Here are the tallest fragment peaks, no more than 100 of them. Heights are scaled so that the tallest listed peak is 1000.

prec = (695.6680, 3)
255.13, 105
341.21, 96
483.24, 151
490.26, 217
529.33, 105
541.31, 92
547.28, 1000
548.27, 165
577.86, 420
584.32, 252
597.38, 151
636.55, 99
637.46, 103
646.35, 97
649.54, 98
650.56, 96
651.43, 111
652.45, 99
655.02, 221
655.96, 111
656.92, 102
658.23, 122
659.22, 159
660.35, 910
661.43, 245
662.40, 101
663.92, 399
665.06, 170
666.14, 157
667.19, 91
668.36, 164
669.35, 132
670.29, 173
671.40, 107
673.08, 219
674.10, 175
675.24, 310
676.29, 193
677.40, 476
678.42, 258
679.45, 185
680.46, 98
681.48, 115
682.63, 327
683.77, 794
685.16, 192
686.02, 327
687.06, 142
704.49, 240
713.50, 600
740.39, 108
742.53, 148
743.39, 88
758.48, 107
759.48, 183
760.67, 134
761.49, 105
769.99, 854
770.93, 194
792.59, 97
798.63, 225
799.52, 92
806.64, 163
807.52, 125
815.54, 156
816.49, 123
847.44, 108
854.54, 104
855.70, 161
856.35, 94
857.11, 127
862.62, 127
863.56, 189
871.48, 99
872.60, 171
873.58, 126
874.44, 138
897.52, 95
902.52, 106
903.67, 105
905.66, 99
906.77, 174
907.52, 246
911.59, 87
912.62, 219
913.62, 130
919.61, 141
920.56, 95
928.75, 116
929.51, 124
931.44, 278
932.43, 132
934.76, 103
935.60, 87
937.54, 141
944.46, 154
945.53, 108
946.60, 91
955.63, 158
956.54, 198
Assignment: (+26)-VEVETPEENTGDVIGDLSR [0.85] or other [0.15]
Modified residues: an acetaldehyde adduct on the N-terminus | Share of listed intensity explained: 33% | Bonds covered: 10 of 18 | Order not fixed by the main ion series: V1-E2, V3-E4, P6-T10, D16-L17, S18-R19
Peak identities:
b2 255.13
b4 483.24
y4 490.26
y5 547.28
y5 iso1 548.27
b10^2 577.86
b5 584.32
y6 660.35
y6 iso1 661.43
b12^2 663.92
b13^2 713.50
y7 759.48
b14^2 769.99
y8 874.44
b17^2 912.62
y9 931.44
y9 iso1 932.43

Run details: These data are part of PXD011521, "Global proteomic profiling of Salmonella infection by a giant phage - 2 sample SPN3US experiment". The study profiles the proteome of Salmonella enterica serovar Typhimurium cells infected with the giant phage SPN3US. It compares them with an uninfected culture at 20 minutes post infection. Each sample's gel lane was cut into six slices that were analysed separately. Enzyme used for proteolysis: trypsin. The mass spectrometer was LTQ Orbitrap Velos. Fragments were measured at unit resolution, so match them within 0.5 m/z.